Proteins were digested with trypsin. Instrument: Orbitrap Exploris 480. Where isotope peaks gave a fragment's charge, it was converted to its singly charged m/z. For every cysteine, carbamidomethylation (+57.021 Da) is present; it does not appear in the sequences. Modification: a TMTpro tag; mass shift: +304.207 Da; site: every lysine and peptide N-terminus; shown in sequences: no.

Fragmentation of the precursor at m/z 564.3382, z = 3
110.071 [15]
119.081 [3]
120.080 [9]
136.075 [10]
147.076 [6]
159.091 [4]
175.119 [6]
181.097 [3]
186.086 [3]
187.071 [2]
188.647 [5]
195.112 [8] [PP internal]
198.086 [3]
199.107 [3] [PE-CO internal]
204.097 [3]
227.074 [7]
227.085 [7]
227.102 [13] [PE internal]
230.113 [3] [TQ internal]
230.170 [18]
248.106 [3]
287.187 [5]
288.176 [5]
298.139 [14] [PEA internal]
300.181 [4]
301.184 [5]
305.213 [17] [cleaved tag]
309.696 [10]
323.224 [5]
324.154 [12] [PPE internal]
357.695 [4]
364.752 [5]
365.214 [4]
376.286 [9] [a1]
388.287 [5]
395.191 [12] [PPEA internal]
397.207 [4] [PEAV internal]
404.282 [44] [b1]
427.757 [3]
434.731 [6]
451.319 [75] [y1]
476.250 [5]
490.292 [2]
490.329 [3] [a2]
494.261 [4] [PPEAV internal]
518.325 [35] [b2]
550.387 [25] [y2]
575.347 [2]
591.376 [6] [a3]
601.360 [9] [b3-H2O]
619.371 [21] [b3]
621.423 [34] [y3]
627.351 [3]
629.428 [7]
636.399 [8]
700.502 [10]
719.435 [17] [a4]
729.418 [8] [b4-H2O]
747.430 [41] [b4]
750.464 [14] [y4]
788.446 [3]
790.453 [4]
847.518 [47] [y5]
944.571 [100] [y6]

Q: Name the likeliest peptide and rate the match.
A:
- VNTQPPEAVK	0.99

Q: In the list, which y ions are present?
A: y1, y2, y3, y4, y5 and y6.

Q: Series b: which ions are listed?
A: b1, b2, b3 and b4.

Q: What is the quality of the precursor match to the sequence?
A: The mass error is +1.0 ppm, as the calculated m/z is 564.3376.